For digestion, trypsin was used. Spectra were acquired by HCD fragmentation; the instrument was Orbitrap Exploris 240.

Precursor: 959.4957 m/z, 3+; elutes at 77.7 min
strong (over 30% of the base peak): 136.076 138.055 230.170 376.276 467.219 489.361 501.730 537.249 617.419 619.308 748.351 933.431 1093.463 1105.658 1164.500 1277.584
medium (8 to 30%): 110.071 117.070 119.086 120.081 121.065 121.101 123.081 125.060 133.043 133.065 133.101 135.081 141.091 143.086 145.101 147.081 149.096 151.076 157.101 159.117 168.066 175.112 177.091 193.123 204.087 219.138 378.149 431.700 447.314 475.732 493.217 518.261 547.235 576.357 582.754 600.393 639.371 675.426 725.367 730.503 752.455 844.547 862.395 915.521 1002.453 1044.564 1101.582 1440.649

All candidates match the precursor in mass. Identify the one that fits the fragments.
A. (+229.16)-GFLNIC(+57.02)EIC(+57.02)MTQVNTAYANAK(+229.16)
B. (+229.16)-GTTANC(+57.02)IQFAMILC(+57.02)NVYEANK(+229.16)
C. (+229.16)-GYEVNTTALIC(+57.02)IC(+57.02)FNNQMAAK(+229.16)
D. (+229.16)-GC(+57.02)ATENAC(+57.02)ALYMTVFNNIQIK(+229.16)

D

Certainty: almost certain
Annotated peaks: y1+ = 376.276, b9+ = 1164.500, imm. Y = 136.076, y3+ = 617.419, b10+ = 1277.584, y2+ = 489.361, b7+ = 933.431, whole tag = 230.170, y7+ = 1105.658, b5+ = 748.351, b8+ = 1093.463, b4+ = 619.308, y4+ = 730.503, b6+ = 862.395, imm. F = 120.081, imm. C(cam) = 133.043, y5+ = 844.547, b11+ = 1440.649, y3-NH3+ = 600.393, b3+ = 518.261